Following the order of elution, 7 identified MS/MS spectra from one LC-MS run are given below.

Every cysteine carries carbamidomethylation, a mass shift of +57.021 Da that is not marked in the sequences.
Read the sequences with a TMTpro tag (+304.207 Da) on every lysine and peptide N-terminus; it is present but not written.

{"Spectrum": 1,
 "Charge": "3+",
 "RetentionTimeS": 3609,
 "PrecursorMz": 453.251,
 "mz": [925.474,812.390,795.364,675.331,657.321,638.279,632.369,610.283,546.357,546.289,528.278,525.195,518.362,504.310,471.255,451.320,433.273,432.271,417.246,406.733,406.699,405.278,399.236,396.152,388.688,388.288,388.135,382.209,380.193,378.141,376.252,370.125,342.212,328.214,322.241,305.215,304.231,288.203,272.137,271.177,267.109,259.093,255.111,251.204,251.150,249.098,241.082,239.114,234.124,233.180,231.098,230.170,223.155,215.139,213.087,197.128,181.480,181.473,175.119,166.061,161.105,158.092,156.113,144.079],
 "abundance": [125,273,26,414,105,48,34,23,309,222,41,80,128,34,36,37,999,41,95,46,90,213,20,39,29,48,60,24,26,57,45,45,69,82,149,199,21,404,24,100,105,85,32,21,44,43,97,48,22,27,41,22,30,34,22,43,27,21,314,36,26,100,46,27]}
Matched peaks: 158.09 (y1-NH3) | 175.12 (y1) | 223.16 (int IH-CO) | 231.10 (int EE-CO) | 239.11 (int HE-CO) | 241.08 (int EE-H2O) | 249.10 (int HE-H2O) | 251.15 (int IH) | 259.09 (int EE) | 267.11 (int HE) | 271.18 (y2-NH3) | 288.20 (y2) | 305.22 (whole tag) | 342.21 (b3(2+)) | 370.13 (int EEE-H2O) | 378.14 (int HEE-H2O) | 380.19 (int IHE) | 388.14 (int EEE) | 396.15 (int HEE) | 399.24 (y3-H2O) | 405.28 (a1) | 406.70 (y6(2+)) | 406.73 (b4(2+)) | 417.25 (y3) | 433.27 (b1) | 471.26 (b5(2+)) | 518.36 (a2) | 525.20 (int HEEE) | 528.28 (y4-H2O) | 546.29 (y4) | 546.36 (b2) | 657.32 (y5-H2O) | 675.33 (y5) | 795.36 (y6-NH3) | 812.39 (y6) | 925.47 (y7)
Proposed peptide: QIHEEEIR [0.99]
Modifications: only the fixed ones
Matched intensity: 83%
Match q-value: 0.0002

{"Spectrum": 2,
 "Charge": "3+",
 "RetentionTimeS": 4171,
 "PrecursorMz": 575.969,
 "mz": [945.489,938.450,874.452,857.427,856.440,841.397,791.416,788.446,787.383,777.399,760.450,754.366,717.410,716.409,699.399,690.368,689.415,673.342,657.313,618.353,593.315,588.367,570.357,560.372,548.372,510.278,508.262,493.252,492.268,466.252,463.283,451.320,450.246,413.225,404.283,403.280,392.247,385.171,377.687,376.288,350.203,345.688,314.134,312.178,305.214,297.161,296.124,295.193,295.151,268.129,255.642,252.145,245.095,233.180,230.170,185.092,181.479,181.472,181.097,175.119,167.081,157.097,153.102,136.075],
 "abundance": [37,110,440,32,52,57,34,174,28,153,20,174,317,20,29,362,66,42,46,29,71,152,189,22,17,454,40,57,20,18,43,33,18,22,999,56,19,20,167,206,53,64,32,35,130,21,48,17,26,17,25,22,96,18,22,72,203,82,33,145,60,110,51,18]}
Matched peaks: 157.10 (int PS-CO) | 167.08 (int PS-H2O) | 175.12 (y1) | 185.09 (int PS) | 245.10 (int PM[Oxidation]) | 255.64 (y4(2+)) | 295.15 (y2-NH3) | 296.12 (int PSE-H2O) | 305.21 (whole tag) | 312.18 (y2) | 314.13 (int PSE) | 345.69 (y6-CH4SO(2+)) | 376.29 (a1) | 377.69 (y6(2+)) | 385.17 (int PSEA) | 404.28 (b1) | 413.23 (y3) | 492.27 (y4-H2O) | 493.25 (y4-NH3) | 510.28 (y4) | 560.37 (a3) | 570.36 (b3-H2O) | 588.37 (b3) | 593.32 (y5-CH4SO) | 657.31 (y5) | 689.42 (a4) | 690.37 (y6-CH4SO) | 699.40 (b4-H2O) | 717.41 (b4) | 754.37 (y6) | 760.45 (a5) | 777.40 (y7-CH4SO) | 788.45 (b5) | 841.40 (y7) | 874.45 (y8-CH4SO) | 938.45 (y8) | 945.49 (y9-CH4SO)
Proposed peptide: VPSEAPSPM[Oxidation]PTHR [0.99]
Modifications: oxidation on M9
Matched intensity: 83%
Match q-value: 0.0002

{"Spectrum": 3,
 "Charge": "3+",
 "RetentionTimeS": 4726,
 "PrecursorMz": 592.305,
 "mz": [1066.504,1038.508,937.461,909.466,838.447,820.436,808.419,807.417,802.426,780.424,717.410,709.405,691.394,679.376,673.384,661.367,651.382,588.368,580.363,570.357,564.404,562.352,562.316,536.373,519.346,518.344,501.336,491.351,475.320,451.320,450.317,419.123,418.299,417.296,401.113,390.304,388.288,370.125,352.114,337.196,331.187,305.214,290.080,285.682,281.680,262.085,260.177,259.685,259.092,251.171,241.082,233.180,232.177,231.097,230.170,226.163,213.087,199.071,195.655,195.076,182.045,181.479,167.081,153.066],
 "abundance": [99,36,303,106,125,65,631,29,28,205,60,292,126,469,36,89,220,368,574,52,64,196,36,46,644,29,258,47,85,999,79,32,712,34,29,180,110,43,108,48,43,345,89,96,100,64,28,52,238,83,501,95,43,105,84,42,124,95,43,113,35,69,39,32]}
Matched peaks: 226.16 (y1(2+)) | 231.10 (int EE-CO) | 241.08 (int EE-H2O) | 259.09 (int EE) | 262.09 (int TC) | 281.68 (y2-H2O(2+)) | 290.08 (int CE) | 305.21 (whole tag) | 390.30 (a1) | 401.11 (int CEE-H2O) | 418.30 (b1) | 419.12 (int CEE) | 451.32 (y1) | 491.35 (a2) | 501.34 (b2-H2O) | 519.35 (b2) | 562.35 (y2-H2O) | 580.36 (y2) | 651.38 (a3) | 661.37 (b3-H2O) | 679.38 (b3) | 691.39 (y3-H2O) | 709.41 (y3) | 780.42 (a4) | 808.42 (b4) | 820.44 (y4-H2O) | 838.45 (y4) | 909.47 (a5) | 937.46 (b5) | 1038.51 (a6) | 1066.50 (b6)
Proposed peptide: LTCEEEEEK [0.99]
Modifications: only the fixed ones
Matched intensity: 77%
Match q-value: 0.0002

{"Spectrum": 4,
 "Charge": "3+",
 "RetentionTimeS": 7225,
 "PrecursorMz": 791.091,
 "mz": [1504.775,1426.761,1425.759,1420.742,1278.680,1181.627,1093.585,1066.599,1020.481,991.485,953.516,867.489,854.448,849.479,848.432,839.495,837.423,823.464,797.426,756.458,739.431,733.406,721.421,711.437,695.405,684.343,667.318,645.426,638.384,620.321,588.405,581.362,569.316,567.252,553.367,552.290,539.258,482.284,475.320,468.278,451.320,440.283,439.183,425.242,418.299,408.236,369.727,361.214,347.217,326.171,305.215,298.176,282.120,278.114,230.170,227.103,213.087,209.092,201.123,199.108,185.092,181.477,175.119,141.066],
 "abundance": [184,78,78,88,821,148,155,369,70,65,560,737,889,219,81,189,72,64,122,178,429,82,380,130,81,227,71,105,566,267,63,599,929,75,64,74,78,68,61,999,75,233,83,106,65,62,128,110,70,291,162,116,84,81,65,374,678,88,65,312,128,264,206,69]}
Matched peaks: 175.12 (y1) | 185.09 (int PD-CO) | 199.11 (int PE-CO) | 209.09 (int PE-H2O) | 213.09 (int PD) | 227.10 (int PE) | 282.12 (int SGH) | 305.22 (whole tag) | 326.17 (int PDI) | 408.24 (y3-NH3) | 425.24 (int PDIV) | 439.18 (int PEPD) | 440.28 (a1) | 468.28 (b1) | 482.28 (y4) | 552.29 (y5-NH3) | 553.37 (a2) | 569.32 (y5) | 581.36 (b2) | 638.38 (b3) | 667.32 (y6-NH3) | 684.34 (y6) | 711.44 (a4) | 721.42 (b4-H2O) | 739.43 (b4) | 797.43 (y7) | 837.42 (y8-NH3) | 839.50 (a5) | 849.48 (b5-H2O) | 854.45 (y8) | 867.49 (b5) | 953.52 (y9) | 1066.60 (y10) | 1093.59 (b7) | 1181.63 (y11) | 1278.68 (y12) | 1504.78 (y14)
Proposed peptide: YLGTQPEPDIVGLDSGHIR [0.99]
Modifications: only the fixed ones
Matched intensity: 82%
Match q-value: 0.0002

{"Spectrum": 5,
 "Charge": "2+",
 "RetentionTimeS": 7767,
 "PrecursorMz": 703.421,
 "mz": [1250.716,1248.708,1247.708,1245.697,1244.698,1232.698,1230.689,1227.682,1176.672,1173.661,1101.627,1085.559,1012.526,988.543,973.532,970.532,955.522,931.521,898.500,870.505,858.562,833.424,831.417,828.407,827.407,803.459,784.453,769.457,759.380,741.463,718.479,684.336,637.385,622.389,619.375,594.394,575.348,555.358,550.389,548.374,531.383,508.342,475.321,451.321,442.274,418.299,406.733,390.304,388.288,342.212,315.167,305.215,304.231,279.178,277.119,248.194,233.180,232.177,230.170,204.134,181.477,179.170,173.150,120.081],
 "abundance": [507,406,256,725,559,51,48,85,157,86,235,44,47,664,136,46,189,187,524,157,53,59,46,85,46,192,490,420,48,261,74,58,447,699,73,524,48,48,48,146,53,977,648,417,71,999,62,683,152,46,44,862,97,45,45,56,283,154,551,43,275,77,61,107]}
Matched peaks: 120.08 (imm. F) | 277.12 (int FE) | 305.22 (whole tag) | 390.30 (a1) | 418.30 (b1) | 451.32 (y1) | 475.32 (b2) | 508.34 (y2) | 594.39 (a3) | 619.38 (y3-H2O) | 622.39 (b3) | 637.39 (y3) | 741.46 (a4) | 769.46 (b4) | 784.45 (y4) | 870.51 (a5) | 898.50 (b5) | 931.52 (y5) | 955.52 (b6) | 970.53 (y6-H2O) | 988.54 (y6)
Proposed peptide: LGFFEGK [0.99]
Modifications: only the fixed ones
Matched intensity: 60%
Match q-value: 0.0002

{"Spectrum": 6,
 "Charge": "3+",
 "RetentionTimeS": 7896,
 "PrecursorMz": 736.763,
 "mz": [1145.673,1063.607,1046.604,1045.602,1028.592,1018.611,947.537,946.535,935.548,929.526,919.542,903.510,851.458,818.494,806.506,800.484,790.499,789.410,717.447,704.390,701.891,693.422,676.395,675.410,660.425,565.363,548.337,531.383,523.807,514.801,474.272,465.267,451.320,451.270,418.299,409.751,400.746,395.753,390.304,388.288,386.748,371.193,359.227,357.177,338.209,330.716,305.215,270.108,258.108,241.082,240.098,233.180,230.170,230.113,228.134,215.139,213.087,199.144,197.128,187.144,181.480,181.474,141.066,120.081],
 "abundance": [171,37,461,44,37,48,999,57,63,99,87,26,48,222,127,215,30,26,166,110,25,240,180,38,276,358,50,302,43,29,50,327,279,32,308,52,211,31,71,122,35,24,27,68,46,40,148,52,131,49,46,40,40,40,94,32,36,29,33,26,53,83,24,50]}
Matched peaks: 199.14 (int VV) | 228.13 (int VQ) | 230.11 (int QE-CO) | 240.10 (int QE-H2O) | 258.11 (int QE) | 305.22 (whole tag) | 357.18 (int VQE) | 371.19 (int QEI) | 390.30 (a1) | 418.30 (b1) | 451.32 (y1) | 531.38 (b2) | 548.34 (y2-NH3) | 565.36 (y2) | 660.43 (b3) | 675.41 (y3-H2O) | 676.40 (y3-NH3) | 693.42 (y3) | 717.45 (b4) | 790.50 (a5) | 800.48 (b5-H2O) | 806.51 (y4) | 818.49 (b5) | 919.54 (a6) | 929.53 (b6-H2O) | 935.55 (y5) | 947.54 (b6) | 1018.61 (a7) | 1028.59 (b7-H2O) | 1045.60 (y6-H2O) | 1046.60 (b7) | 1063.61 (y6) | 1145.67 (b8)
Proposed peptide: IIEGTEVVQEIQNK [0.99]
Modifications: only the fixed ones
Matched intensity: 75%
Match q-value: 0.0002

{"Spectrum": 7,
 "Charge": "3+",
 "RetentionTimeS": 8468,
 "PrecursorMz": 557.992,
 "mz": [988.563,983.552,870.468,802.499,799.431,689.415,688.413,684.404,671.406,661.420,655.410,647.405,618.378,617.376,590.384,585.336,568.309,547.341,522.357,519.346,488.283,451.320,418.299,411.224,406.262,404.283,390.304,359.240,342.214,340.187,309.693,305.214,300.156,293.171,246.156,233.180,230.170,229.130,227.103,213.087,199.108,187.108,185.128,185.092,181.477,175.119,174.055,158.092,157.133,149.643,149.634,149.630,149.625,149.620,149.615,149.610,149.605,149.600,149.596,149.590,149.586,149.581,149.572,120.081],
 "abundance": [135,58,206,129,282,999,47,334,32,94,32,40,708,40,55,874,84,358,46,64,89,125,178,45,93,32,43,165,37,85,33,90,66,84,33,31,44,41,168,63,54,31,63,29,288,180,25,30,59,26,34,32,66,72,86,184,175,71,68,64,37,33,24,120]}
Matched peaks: 157.13 (int AL-CO) | 158.09 (y1-NH3) | 175.12 (y1) | 185.13 (int AL) | 199.11 (int PE-CO) | 227.10 (int PE) | 229.13 (y2-NH3) | 246.16 (y2) | 293.17 (y5(2+)) | 300.16 (int LAD) | 305.21 (whole tag) | 340.19 (int PEL) | 342.21 (y3-NH3) | 359.24 (y3) | 390.30 (a1) | 411.22 (int PELA) | 418.30 (b1) | 488.28 (y4) | 519.35 (a2) | 547.34 (b2) | 568.31 (y5-NH3) | 585.34 (y5) | 590.38 (a3) | 618.38 (b3) | 661.42 (a4) | 671.41 (b4-H2O) | 684.40 (y6) | 689.42 (b4) | 799.43 (y7) | 802.50 (b5) | 870.47 (y8) | 983.55 (y9) | 988.56 (b7)
Proposed peptide: LEAALADVPELAR [0.99]
Modifications: only the fixed ones
Matched intensity: 74%
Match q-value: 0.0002

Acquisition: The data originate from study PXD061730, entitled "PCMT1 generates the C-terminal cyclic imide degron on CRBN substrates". Species listed for the study: Homo sapiens and Mus musculus. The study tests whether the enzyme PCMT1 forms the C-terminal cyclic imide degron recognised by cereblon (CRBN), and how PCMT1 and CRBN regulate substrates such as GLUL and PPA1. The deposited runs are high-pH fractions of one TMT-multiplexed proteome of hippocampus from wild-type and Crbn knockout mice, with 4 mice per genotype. Sample conditions: run type: fraction series; material: hippocampus; tmt channels: wild type and Crbn knockout mice (4 each); fraction: 4. Cleaved with trypsin. Run on Orbitrap Eclipse, fragmented with HCD.